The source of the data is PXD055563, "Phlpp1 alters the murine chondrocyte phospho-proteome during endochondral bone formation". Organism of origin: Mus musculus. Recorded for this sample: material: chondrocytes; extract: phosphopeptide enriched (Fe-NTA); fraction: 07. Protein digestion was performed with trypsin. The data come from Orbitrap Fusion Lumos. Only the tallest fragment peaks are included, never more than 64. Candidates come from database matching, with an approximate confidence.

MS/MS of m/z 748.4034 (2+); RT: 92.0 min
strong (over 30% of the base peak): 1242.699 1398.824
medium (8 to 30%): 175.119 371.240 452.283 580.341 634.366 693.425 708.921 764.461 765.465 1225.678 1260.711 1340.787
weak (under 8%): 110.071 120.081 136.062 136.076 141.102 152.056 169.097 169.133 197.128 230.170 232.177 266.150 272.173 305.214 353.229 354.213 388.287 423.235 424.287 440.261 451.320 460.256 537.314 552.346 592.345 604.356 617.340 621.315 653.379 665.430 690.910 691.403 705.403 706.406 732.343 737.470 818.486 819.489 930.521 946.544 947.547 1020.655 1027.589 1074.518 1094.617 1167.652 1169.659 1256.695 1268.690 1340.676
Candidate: (tmtpro)-FQLAPPS(ph)PVR (0.99)
Formula: C60[13C]7H108N15[15N]2O19P
Monoisotopic mass: 1494.7921 Da
Precursor error: +0.1 ppm
Explained intensity: 27%
Bonds covered: 6 of 9
Protein's organism: Mus musculus
Neutral mass: 1494.792 Da
Order not shown by the fragments: P5-S7, P8-V9
Assignments:
371.240: y3
693.425: b3
764.461: b4
580.341: b2
452.283: b1
634.366: y6-H3PO4
175.119: y1
305.214: whole tag
424.287: a1
440.261: y4-H3PO4
665.430: a3
705.403: y7-H3PO4
732.343: y6
266.150: int(APP)
537.314: y5-H3PO4
120.081: imm F
552.346: a2
946.544: y9-H3PO4
1027.589: b7-H3PO4
353.229: y3-H2O
818.486: y8-H3PO4
354.213: y3-NH3